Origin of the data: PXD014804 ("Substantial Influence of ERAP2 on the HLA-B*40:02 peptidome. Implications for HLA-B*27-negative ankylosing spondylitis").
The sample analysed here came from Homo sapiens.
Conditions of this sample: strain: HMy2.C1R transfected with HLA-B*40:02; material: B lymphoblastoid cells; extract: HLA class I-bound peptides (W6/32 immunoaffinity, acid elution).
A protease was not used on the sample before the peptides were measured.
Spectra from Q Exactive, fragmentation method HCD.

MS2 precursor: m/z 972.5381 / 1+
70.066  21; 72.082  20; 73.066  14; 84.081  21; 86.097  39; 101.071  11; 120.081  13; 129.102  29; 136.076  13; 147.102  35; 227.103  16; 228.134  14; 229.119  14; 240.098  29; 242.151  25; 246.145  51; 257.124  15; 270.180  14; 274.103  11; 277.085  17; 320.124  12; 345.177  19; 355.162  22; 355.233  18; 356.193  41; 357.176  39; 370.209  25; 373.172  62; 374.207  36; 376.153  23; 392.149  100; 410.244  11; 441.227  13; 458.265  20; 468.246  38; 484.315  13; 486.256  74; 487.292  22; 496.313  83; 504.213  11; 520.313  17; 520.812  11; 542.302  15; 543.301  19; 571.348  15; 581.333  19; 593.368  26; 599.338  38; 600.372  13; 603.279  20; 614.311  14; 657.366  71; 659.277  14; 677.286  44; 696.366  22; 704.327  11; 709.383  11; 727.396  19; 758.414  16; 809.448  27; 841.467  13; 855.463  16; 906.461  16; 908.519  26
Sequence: SEGVIIQQV
Estimated confidence: 0.98
Modified residues: none | Elemental formula: C42H73N11O15 | Theoretical neutral mass: 971.5288 Da | Mass error: +2.1 ppm | Explained intensity: 40% | Bond coverage: 6 of 8 | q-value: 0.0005 | From protein: Spermatogenesis-associated protein 7 (SPATA7, Q9P0W8) | Taxon: Homo sapiens | Measured neutral mass: 971.531 Da | Residues whose order the peaks leave open: S1-G3
Annotated peaks:
70.066  21 (?); 72.082  20 (imm. V); 73.066  14 (?); 84.081  21 (?); 86.097  39 (imm. L/I); 101.071  11 (imm. Q); 120.081  13 (?); 129.102  29 (?); 136.076  13 (?); 147.102  35 (?); 227.103  16 (?); 228.134  14 (y2-H2O+); 229.119  14 (?); 240.098  29 (?); 242.151  25 (?); 246.145  51 (y2+); 257.124  15 (?); 270.180  14 (GVI internal); 274.103  11 (b3+); 277.085  17 (?); 320.124  12 (?); 345.177  19 (a4+); 355.162  22 (b4-H2O+); 355.233  18 (IIQ internal); 356.193  41 (y3-H2O+); 357.176  39 (?); 370.209  25 (IQQ internal); 373.172  62 (b4+); 374.207  36 (y3+); 376.153  23 (?); 392.149  100 (?); 410.244  11 (?); 441.227  13 (?); 458.265  20 (?); 468.246  38 (b5-H2O+); 484.315  13 (?); 486.256  74 (b5+); 487.292  22 (y4+); 496.313  83 (?); 504.213  11 (?); 520.313  17 (?); 520.812  11 (?); 542.302  15 (?); 543.301  19 (?); 571.348  15 (a6+); 581.333  19 (b6-H2O+); 593.368  26 (?); 599.338  38 (b6+); 600.372  13 (y5+); 603.279  20 (?); 614.311  14 (?); 657.366  71 (?); 659.277  14 (?); 677.286  44 (?); 696.366  22 (?); 704.327  11 (?); 709.383  11 (b7-H2O+); 727.396  19 (b7+); 758.414  16 (?); 809.448  27 (?); 841.467  13 (?); 855.463  16 (b8+); 906.461  16 (?); 908.519  26 (?)